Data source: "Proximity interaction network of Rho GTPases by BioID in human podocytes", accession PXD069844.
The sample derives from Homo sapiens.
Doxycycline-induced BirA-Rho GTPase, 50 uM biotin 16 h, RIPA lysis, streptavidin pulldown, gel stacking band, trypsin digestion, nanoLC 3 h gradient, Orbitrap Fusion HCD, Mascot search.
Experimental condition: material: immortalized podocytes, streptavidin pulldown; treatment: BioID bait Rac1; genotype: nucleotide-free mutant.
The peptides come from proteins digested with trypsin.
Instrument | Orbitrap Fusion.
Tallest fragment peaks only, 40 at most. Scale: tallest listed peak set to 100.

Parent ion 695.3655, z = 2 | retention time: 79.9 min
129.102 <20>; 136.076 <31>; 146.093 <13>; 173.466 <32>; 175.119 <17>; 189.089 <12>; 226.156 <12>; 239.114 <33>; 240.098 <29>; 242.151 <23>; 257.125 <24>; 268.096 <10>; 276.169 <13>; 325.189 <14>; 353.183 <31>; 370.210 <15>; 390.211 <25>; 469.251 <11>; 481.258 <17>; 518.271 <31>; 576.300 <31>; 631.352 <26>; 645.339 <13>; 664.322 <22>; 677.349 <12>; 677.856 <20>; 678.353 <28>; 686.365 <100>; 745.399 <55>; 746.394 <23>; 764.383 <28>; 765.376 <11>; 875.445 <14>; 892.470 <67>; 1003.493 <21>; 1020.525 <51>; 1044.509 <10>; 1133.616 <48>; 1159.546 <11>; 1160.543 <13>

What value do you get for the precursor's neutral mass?
The expression (m/z − 1.00728) × 2 evaluates to 1388.716 Da.

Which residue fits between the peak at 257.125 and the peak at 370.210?
Delta = 113.085; match: leucine or isoleucine (L/I) (residue mass 113.084).

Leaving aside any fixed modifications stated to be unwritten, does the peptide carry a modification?
No modification to report.

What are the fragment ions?
175.12 y(1) +R | 276.17 y(2) +T | 390.21 y(3) +N | 518.27 y(4) +Q | 631.35 y(5) +L | 745.40 y(6) +N | 892.47 y(7) +F | 1020.53 y(8) +Q | 1133.62 y(9) +L | 257.13 b(2) +QQ | 370.21 b(3) +L | 645.34 b(5) +QF | 875.45 y(7)-17 | 1003.49 y(8)-17 | 239.11 b(2)-18 | 240.10 b(2)-17 | 353.18 b(3)-17 | 686.37 p-18(2+) | 242.15 int. QL

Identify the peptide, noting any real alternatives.
QQLQFNLQNTR
P(correct): 99%

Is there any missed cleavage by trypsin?
None present.

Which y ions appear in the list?
y1, y2, y3, y4, y5, y6, y7, y8 and y9.

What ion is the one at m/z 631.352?
The peak at m/z 631.352 belongs to y(5), i.e. the last 5 residues (LQNTR), charge 1+.

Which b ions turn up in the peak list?
b2, b3 and b5.